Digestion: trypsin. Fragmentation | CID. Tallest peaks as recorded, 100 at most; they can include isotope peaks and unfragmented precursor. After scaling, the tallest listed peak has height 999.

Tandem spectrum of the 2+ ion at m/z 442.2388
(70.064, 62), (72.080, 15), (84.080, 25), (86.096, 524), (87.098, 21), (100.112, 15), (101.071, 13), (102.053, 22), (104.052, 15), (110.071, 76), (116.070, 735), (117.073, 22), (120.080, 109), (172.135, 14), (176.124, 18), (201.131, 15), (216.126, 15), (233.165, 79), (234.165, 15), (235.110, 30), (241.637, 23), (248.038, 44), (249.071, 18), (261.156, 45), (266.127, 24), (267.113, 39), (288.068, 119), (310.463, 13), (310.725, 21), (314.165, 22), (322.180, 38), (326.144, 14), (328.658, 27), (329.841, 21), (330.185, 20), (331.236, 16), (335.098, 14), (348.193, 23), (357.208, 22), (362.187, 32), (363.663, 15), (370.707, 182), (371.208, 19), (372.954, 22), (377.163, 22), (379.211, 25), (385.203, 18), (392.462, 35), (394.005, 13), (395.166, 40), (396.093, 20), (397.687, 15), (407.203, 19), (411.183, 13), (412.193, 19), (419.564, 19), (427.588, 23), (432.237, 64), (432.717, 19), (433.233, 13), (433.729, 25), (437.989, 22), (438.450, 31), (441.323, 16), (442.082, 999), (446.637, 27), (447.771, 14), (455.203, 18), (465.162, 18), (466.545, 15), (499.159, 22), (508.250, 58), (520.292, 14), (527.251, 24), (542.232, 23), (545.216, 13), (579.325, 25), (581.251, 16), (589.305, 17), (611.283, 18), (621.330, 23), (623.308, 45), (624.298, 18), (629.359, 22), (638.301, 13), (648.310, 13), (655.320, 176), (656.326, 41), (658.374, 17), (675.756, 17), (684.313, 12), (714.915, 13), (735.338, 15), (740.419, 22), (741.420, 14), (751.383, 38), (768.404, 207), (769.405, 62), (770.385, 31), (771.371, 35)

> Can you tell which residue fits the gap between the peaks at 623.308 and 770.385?
The peaks are 147.077 apart, matching phenylalanine (F) with residue mass 147.068.

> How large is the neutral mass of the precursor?
882.463 Da, obtained as 2 × (m/z − 1.00728).

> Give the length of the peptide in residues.
7 amino acid residues.

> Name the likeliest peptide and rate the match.
LFEHQLP
How sure: 85%

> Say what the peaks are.
116.070 → y1
357.208 → y3
623.308 → y5
770.385 → y6
261.156 → b2
527.251 → b4
655.320 → b5
768.404 → b6
638.301 → b5-NH3
751.383 → b6-NH3
233.165 → a2
433.233 → p-H2O++
433.729 → p-NH3++
395.166 → internal EHQ
508.250 → internal EHQL
542.232 → internal FEHQ
70.064 → imm. P
86.096 → imm. L/I
101.071 → imm. Q
102.053 → imm. E
110.071 → imm. H
120.080 → imm. F
87.098 → imm. L/I isotope
117.073 → y1 isotope
656.326 → b5 isotope
769.405 → b6 isotope

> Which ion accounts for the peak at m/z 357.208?
The peak at m/z 357.208 is assigned to y3, which represents the last 3 residues (QLP), charge 1+.